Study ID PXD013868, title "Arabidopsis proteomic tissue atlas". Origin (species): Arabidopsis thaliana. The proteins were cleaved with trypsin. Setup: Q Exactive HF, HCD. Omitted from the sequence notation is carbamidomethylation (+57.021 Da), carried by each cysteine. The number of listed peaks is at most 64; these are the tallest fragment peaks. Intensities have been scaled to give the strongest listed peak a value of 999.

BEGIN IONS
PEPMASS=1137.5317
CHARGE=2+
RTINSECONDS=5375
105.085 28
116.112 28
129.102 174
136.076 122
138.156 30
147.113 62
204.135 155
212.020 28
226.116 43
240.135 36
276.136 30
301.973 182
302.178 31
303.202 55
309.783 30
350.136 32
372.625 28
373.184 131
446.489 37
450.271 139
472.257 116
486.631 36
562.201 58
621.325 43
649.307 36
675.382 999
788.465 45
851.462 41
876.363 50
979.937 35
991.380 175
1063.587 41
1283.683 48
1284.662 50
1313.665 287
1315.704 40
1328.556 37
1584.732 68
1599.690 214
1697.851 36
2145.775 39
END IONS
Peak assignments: 675.382 is y6 | 1599.690 is b14 | 991.380 is b9 | 129.102 is y1-H2O | 204.135 is y2 | 450.271 is y4 | 373.184 is int(PQF) | 136.076 is immonium Y | 472.257 is int(PQFV) | 147.113 is y1 | 562.201 is b5 | 303.202 is y3 | 876.363 is b8 | 1283.683 is y11 | 788.465 is y7 | 226.116 is int(PQ) | 1063.587 is y9 | 276.136 is int(FQ)
Sequences that fit:
1. DSTEEKGEDGYFQIPQFVGK (secure, 99%)
Calculated mass: 2273.0488 Da | Precursor mass error: +0.0 ppm